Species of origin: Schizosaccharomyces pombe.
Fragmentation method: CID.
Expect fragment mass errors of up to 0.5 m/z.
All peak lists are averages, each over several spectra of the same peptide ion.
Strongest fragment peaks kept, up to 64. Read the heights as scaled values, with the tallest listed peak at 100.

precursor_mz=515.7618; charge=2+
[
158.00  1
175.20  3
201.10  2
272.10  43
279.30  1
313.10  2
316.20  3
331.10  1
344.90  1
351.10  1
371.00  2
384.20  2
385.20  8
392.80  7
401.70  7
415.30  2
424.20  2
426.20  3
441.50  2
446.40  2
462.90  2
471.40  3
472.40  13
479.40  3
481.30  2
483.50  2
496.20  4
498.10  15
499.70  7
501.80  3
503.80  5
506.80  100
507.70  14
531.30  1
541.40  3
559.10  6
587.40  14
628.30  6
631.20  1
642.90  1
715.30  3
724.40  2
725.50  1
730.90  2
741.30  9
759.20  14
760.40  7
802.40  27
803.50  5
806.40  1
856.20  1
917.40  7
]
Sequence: IDSQDSIPR
Conf.: 99%
Close rivals: nothing close
Monoisotopic mass: 1029.5091 Da | Protein: Small ribosomal subunit protein bS16m (mrps16, O43020) | Residues: 47-55
Marked peaks:
506.80,parent-H2O²⁺
272.10,y2
802.40,y7
587.40,y5
759.20,b7
472.40,y4
741.30,b7-H2O
385.20,y3
917.40,y8
401.70,y7²⁺
559.10,b5
628.30,b6-H2O
803.50,y7+i
715.30,y6
316.20,b3
426.20,b4-H2O
175.20,y1
201.10,a2